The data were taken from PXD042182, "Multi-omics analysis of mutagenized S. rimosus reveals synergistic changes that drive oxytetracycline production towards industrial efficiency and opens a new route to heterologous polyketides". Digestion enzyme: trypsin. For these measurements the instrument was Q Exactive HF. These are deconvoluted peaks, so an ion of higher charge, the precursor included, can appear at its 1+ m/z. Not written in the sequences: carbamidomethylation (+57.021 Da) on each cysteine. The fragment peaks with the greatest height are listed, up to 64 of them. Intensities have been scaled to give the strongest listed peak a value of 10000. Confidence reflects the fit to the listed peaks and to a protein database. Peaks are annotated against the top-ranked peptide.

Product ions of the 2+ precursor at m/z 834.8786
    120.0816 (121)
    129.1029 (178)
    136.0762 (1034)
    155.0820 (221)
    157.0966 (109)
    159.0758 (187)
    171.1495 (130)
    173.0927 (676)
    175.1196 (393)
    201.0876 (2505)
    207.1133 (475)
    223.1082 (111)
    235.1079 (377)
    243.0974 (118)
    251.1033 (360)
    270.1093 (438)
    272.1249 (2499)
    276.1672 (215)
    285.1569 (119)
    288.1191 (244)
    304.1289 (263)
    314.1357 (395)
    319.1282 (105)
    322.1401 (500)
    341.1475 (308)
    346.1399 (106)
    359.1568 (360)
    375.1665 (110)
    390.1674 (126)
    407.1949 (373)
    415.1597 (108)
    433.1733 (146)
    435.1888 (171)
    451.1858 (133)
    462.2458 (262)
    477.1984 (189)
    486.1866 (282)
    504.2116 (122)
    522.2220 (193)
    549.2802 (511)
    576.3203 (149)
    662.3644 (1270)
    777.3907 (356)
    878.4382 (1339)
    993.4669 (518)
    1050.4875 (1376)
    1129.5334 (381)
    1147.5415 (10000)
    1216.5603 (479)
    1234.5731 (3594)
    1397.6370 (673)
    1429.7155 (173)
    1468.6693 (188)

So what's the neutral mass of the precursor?
In daltons, 1667.743, from (m/z − 1.00728) × 2.

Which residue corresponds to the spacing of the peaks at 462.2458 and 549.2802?
The observed gap, 87.0344, agrees with the residue mass of serine (S), 87.0320.

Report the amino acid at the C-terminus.
The residue is arginine (R).

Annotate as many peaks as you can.
- y1, 175.1196
- y2, 276.1672
- y3, 462.2458
- y4, 549.2802
- y5, 662.3644
- y6, 777.3907
- y7, 878.4382
- y8, 993.4669
- y9, 1050.4875
- y10, 1147.5415
- y11, 1234.5731
- y12, 1397.6370
- y13, 1468.6693
- b2, 201.0876
- b3, 272.1249
- b4, 435.1888
- b5, 522.2220
- y10-H2O, 1129.5334
- y11-H2O, 1216.5603
- b5-H2O, 504.2116
- a2, 173.0927
- a4, 407.1949
- int(PG), 155.0820
- int(AY-CO), 207.1133
- int(YS-CO), 223.1082
- int(AY), 235.1079
- int(YS), 251.1033
- int(PGD), 270.1093
- int(AYS-H2O), 304.1289
- int(AYS), 322.1401
- int(SWT), 375.1665
- int(EAYS), 451.1858
- int(PGDTD), 486.1866
- immonium Y, 136.0762

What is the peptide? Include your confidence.
AEAYSPGDTDLSWTR, 0.99

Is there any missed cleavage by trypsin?
None present.

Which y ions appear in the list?
y1, y2, y3, y4, y5, y6, y7, y8, y9, y10, y11, y12 and y13.

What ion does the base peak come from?
m/z 1147.5415 is assigned as y10, that is, the last 10 residues (PGDTDLSWTR), charge 1+.